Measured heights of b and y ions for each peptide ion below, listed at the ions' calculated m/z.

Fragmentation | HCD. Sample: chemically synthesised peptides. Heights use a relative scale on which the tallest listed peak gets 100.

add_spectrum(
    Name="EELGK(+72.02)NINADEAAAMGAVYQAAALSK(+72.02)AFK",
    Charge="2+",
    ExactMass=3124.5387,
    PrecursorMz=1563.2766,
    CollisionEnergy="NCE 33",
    masses=[147.113, 259.092, 294.181, 365.218, 565.334, 629.314, 652.366, 743.357, 765.451, 836.488, 856.441, 907.525, 978.562, 1106.620, 1269.684, 1496.811, 1627.851, 1698.888, 1769.925],
    heights=[24, 21, 38, 47, 36, 27, 100, 43, 71, 80, 32, 58, 61, 35, 77, 53, 24, 25, 28],
    assignment=["y1", "b2", "y2", "y3", "y4", "b5", "y5", "b6", "y6", "y7", "b7", "y8", "y9", "y10", "y11", "y14", "y15", "y16", "y17"]
)

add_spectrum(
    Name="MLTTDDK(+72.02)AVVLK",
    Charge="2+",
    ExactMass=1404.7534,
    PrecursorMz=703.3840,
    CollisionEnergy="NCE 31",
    masses=[147.113, 245.132, 260.197, 346.180, 359.265, 439.202, 458.334, 474.721, 480.274, 529.371, 530.798, 581.322, 729.487, 844.514, 877.397, 948.434, 959.541, 1047.503, 1060.589, 1146.571, 1161.636, 1274.720],
    heights=[56, 100, 42, 24, 38, 6, 27, 9, 7, 20, 19, 9, 28, 22, 9, 11, 77, 3, 79, 1, 97, 5],
    assignment=["y1", "b2", "y2", "b3", "y3", "b7++", "y4", "b8++", "y8++", "y5", "y9++", "y10++", "y6", "y7", "b7", "b8", "y8", "b9", "y9", "b10", "y10", "y11"]
)

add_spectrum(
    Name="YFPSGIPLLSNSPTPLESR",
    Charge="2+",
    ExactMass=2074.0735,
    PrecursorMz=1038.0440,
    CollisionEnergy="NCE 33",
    masses=[175.119, 262.151, 311.139, 391.194, 552.245, 601.330, 665.329, 705.883, 799.431, 886.463, 1000.506, 1087.538, 1200.622, 1313.706, 1410.759, 1764.949],
    heights=[13, 9, 5, 4, 3, 10, 4, 6, 11, 8, 6, 24, 12, 13, 100, 5],
    assignment=["y1", "y2", "b2", "y3", "b5", "y5", "b6", "y13++", "y7", "y8", "y9", "y10", "y11", "y12", "y13", "y17"]
)

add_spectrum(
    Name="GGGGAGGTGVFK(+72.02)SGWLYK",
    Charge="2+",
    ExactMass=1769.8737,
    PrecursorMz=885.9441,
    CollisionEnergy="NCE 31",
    masses=[115.050, 147.113, 172.072, 300.130, 310.176, 357.152, 423.260, 515.221, 553.267, 666.361, 671.311, 731.360, 736.383, 753.393, 771.901, 818.379, 953.509, 1100.578, 1105.527, 1162.549, 1256.667, 1357.715, 1414.737, 1471.758],
    heights=[34, 93, 30, 82, 100, 4, 50, 28, 7, 53, 8, 15, 10, 67, 18, 8, 50, 70, 2, 9, 54, 15, 7, 32],
    assignment=["b2", "y1", "b3", "b5", "y2", "b6", "y3", "b8", "b13++", "y5", "b10", "b16++", "y13++", "y6", "y14++", "b11", "y7", "y8", "b13", "b14", "y10", "y11", "y12", "y13"]
)

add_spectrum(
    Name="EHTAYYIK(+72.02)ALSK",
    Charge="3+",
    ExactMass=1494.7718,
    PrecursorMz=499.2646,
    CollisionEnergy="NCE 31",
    masses=[147.113, 234.145, 267.109, 309.695, 347.229, 366.237, 368.156, 418.266, 439.194, 447.768, 539.764, 602.257, 618.382, 675.340, 731.466, 765.320, 878.404, 894.529, 1078.520, 1149.557],
    heights=[23, 33, 19, 12, 23, 10, 15, 44, 17, 1, 1, 44, 100, 1, 34, 39, 6, 3, 1, 2],
    assignment=["y1", "y2", "b2", "y5++", "y3", "y6++", "b3", "y4", "b4", "y7++", "b8++", "b5", "y5", "b11++", "y6", "b6", "b7", "y7", "b8", "b9"]
)

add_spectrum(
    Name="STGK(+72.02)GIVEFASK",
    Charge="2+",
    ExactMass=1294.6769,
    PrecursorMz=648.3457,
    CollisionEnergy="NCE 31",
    masses=[147.113, 189.087, 234.145, 246.108, 305.182, 358.203, 446.225, 452.250, 503.246, 525.795, 554.306, 581.293, 604.830, 616.330, 680.361, 715.398, 793.445, 844.441, 850.467, 991.509, 1050.583, 1062.547, 1107.604, 1208.652],
    heights=[7, 29, 25, 1, 22, 1, 11, 26, 3, 9, 4, 27, 1, 3, 42, 1, 13, 1, 100, 1, 10, 1, 25, 1],
    assignment=["y1", "b2", "y2", "b3", "y3", "b7++", "b4", "y4", "b5", "y9++", "y10++", "y5", "y11++", "b6", "y6", "b7", "y7", "b8", "y8", "b9", "y9", "b10", "y10", "y11"]
)

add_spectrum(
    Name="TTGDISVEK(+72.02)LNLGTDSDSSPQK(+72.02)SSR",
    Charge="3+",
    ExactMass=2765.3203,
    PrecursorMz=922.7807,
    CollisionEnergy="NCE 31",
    masses=[203.103, 260.124, 262.151, 339.182, 349.183, 375.151, 387.709, 431.225, 474.741, 488.235, 502.251, 549.299, 575.267, 615.814, 633.284, 674.336, 677.358, 683.808, 768.860, 774.410, 803.378, 825.882, 861.442, 882.424, 948.474, 982.482, 1003.494, 1045.492, 1063.501, 1096.537, 1116.578, 1150.533, 1196.596, 1209.580, 1230.621, 1265.560, 1343.705, 1366.608, 1400.727, 1423.630, 1536.714, 1650.757],
    heights=[27, 4, 21, 1, 40, 23, 44, 12, 2, 17, 9, 22, 6, 2, 3, 2, 6, 1, 3, 100, 4, 1, 30, 4, 38, 4, 9, 1, 23, 1, 2, 19, 1, 1, 4, 17, 6, 9, 3, 27, 5, 3],
    assignment=["b2", "b3", "y2", "y5++", "y3", "b4", "y6++", "y7++", "y8++", "b5", "b9++", "y4", "b6", "b11++", "y11++", "b7", "y5", "y12++", "y14++", "y6", "b8", "y15++", "y7", "y16++", "y8", "y17++", "b9", "b20++", "y9", "y19++", "b10", "y10", "y21++", "b22++", "b11", "y11", "b12", "y12", "b13", "y13", "y14", "y15"]
)

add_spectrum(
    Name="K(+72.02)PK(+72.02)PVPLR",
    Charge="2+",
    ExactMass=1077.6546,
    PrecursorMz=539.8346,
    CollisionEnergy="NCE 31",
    masses=[175.119, 288.203, 291.192, 298.176, 347.710, 385.256, 391.250, 439.777, 484.324, 498.292, 581.377, 595.345, 694.413, 781.493, 791.466, 878.546, 904.550],
    heights=[49, 2, 1, 31, 3, 18, 16, 49, 2, 54, 100, 4, 4, 23, 1, 25, 1],
    assignment=["y1", "y2", "y5++", "b2", "b5++", "y3", "y6++", "y7++", "y4", "b3", "y5", "b4", "b5", "y6", "b6", "y7", "b7"]
)

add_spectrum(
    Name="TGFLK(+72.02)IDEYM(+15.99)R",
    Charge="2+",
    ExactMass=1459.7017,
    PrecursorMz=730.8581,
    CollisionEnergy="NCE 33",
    masses=[159.076, 175.119, 306.145, 322.154, 419.229, 485.218, 521.747, 578.289, 614.260, 619.345, 729.287, 842.371, 847.456, 1042.487, 1155.571, 1302.640],
    heights=[14, 30, 91, 3, 17, 15, 8, 3, 29, 14, 68, 100, 3, 77, 25, 3],
    assignment=["b2", "y1", "b3", "y2", "b4", "y3", "y7++", "y8++", "y4", "b5", "y5", "y6", "b7", "y7", "y8", "y9"]
)

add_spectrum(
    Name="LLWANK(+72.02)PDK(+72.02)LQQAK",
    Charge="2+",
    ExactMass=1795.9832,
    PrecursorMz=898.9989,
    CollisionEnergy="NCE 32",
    masses=[147.113, 218.150, 227.175, 346.208, 413.255, 474.267, 484.292, 500.277, 587.351, 598.335, 600.335, 657.357, 785.915, 787.467, 798.451, 902.494, 999.547, 1010.531, 1199.663, 1210.647, 1313.706, 1323.731, 1384.743, 1451.789, 1570.822],
    heights=[9, 11, 14, 9, 16, 11, 12, 4, 10, 8, 1, 4, 2, 14, 9, 5, 100, 1, 12, 1, 18, 1, 12, 1, 2],
    assignment=["y1", "y2", "b2", "y3", "b3", "y4", "b4", "y8++", "y5", "b5", "y9++", "y10++", "y12++", "y6", "b6", "y7", "y8", "b8", "y9", "b9", "y10", "b10", "y11", "b11", "y12"]
)